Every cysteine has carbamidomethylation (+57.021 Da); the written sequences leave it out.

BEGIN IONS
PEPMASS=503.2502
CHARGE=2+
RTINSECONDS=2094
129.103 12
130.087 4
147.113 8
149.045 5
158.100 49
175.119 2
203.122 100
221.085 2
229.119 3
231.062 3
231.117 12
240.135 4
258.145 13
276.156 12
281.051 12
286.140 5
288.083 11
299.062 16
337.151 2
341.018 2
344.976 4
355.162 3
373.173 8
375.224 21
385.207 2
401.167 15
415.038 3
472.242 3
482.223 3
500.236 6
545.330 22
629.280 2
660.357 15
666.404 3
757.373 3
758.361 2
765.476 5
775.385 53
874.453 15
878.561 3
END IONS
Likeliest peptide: MVDN(deam)GIVEK, 99%
Explained intensity: 71% | Cleavages seen: 7 of 8 | From protein: Rap1 GTPase-GDP dissociation stimulator 1 (RAP1GDS1, P52306) | Observed mass: 1004.486 Da | Stretches of unproven order: G5-I6
Annotation:
a2: 203.122
y7: 775.385
y5: 545.330
y3: 375.224
internal DN(deam)GI: 401.167
y6: 660.357
y8: 874.453
y2-H2O: 258.145
y1-H2O: 129.103
y2: 276.156
b2: 231.117
internal DN(deam)G: 288.083
y1: 147.113
internal N(deam)GI: 286.140
y1-NH3: 130.087
internal VE: 229.119
y7-H2O: 757.373
internal DN(deam): 231.062
internal N(deam)GIV: 385.207
y7-NH3: 758.361

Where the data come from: Material from Homo sapiens was analysed. Fragmentation | HCD.